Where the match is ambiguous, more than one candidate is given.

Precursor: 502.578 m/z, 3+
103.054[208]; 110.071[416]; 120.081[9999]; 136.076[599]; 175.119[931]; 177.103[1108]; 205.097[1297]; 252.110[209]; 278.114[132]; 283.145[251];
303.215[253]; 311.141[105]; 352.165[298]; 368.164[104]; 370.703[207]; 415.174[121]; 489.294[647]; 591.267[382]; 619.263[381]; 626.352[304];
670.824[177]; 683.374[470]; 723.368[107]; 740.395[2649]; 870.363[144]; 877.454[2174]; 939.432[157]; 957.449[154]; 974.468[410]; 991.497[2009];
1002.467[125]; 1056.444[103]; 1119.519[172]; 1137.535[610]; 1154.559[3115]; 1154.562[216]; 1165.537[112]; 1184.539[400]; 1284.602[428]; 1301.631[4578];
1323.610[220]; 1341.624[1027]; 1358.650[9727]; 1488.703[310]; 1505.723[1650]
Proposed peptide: FGFYNHGGHWKR, 0.99
Modified residues: none
Matched intensity: 93%
Cleavages seen: 11 of 11
Peak annotations: 110.071 [imm. H] | 120.081 [imm. F] | 136.076 [imm. Y] | 175.119 [y1] | 177.103 [a2] | 205.097 [b2] | 252.110 [int. NH] | 278.114 [int. YN] | 283.145 [int. FY-CO] | 303.215 [y2] | 311.141 [int. FY] | 352.165 [b3] | 368.164 [int. GFY] | 370.703 [y6 2+] | 415.174 [int. YNH] | 489.294 [y3] | 626.352 [y4] | 683.374 [y5] | 723.368 [y6-NH3] | 740.395 [y6] | 877.454 [y7] | 974.468 [y8-NH3] | 991.497 [y8] | 1137.535 [y9-NH3] | 1154.559 [y9] | 1284.602 [y10-NH3] | 1301.631 [y10] | 1341.624 [y11-NH3] | 1358.650 [y11] | 1505.723 [precursor]

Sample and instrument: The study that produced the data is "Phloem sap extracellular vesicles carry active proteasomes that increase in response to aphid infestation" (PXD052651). The sample derives from Cucumis melo var. momordica. Sample conditions: material: phloem sap extracellular vesicles. Proteolytic enzyme: trypsin. Spectra from TripleTOF 5600.